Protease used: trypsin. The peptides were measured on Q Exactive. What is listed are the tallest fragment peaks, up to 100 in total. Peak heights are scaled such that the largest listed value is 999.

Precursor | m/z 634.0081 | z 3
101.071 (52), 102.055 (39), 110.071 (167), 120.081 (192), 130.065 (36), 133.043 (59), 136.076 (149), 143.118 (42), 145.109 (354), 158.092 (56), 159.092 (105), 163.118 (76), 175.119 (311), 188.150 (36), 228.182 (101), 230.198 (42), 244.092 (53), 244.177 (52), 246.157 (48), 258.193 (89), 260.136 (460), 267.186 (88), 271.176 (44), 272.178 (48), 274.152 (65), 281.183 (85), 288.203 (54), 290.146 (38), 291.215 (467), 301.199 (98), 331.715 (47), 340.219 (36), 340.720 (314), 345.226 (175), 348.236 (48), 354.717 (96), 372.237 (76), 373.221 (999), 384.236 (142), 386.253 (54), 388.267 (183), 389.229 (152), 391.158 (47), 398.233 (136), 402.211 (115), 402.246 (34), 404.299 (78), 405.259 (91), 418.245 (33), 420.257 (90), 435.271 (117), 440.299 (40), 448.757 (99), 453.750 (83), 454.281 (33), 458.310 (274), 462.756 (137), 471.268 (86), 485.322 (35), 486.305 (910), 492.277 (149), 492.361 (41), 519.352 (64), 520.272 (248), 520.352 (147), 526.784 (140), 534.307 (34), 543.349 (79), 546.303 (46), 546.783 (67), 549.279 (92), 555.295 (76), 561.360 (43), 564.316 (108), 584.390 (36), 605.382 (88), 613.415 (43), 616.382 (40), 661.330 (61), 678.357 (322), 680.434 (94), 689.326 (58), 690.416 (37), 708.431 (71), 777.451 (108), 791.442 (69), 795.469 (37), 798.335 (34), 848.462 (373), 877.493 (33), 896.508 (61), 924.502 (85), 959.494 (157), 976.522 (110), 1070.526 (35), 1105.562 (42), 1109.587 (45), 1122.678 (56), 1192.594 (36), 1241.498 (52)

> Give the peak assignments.
m/z 175.12: y1
m/z 288.20: y2
m/z 435.27: y3
m/z 564.32: y4
m/z 678.36: y5
m/z 791.44: y6
m/z 848.46: y7
m/z 976.52: y8
m/z 1105.56: y9
m/z 1192.59: y10
m/z 561.36: b3
m/z 281.18: b3 2+
m/z 708.43: b4
m/z 354.72: b4 2+
m/z 398.23: b5 2+
m/z 924.50: b6
m/z 462.76: b6 2+
m/z 526.78: b7 2+
m/z 1109.59: b8
m/z 555.30: b8 2+
m/z 158.09: y1-NH3
m/z 271.18: y2-NH3
m/z 418.25: y3-NH3
m/z 546.30: y4-H2O
m/z 661.33: y5-NH3
m/z 959.49: y8-NH3
m/z 543.35: b3-H2O
m/z 272.18: b3-H2O 2+
m/z 690.42: b4-H2O
m/z 777.45: b5-H2O
m/z 389.23: b5-H2O 2+
m/z 453.75: b6-H2O 2+
m/z 546.78: b8-NH3 2+
m/z 680.43: a4
m/z 896.51: a6
m/z 391.16: int. NEF
m/z 101.07: Imm-Q
m/z 102.06: Imm-E
m/z 120.08: Imm-F
m/z 145.11: tag ion

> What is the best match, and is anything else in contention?
(itraq4)-K(itraq4)GSFSEQGINEFLR
Assignment confidence: firm, 99%

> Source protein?
Protein disulfide-isomerase A6 (Pdia6, Q922R8), residues 373 to 386.

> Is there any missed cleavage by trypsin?
Count: 1. Location: after K1.

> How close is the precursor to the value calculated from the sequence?
We calculate m/z 634.0104, so the error is -3.6 ppm.